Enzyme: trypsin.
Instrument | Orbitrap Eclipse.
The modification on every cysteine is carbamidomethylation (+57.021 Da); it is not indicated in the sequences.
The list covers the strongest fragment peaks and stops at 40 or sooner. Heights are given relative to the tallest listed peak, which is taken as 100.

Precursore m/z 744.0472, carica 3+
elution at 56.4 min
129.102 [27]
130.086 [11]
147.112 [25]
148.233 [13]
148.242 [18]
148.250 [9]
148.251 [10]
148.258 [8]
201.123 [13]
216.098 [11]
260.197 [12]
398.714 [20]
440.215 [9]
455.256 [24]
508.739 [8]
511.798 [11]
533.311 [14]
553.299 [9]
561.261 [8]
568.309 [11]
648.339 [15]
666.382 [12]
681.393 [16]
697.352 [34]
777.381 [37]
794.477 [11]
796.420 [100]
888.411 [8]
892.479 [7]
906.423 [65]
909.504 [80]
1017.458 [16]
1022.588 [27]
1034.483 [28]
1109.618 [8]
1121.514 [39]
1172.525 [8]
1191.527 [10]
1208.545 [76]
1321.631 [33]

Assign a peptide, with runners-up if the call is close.
DLKPENVLLSSQEEDCLIK [very high]

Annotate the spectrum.
796.420	b7
909.504	b8
1208.545	y10
906.423	y7
1121.514	y9
777.381	y6
697.352	b6
1321.631	y11
1034.483	y8
1022.588	b9
129.102	y1-H2O
147.112	y1
455.256	b8++
398.714	b7++
1017.458	y8-NH3
648.339	y5
533.311	y4
201.123	a2
260.197	y2
666.382	internal PENVLL
130.086	y1-NH3
216.098	internal SQ
511.798	b9++
1191.527	y10-NH3
553.299	internal PENVL
440.215	internal PENV
508.739	y8-H2O++
1109.618	b10
888.411	y7-H2O
561.261	y9++
892.479	b8-NH3

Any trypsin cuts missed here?
No missed sites.

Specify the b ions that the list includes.
b6, b7, b8, b9 and b10.

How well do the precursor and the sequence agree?
Theoretical m/z = 744.0472, thus error = 0.0 ppm.

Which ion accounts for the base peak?
You are looking at b7 at m/z 796.420, which corresponds to the first 7 residues (DLKPENV), charge 1+.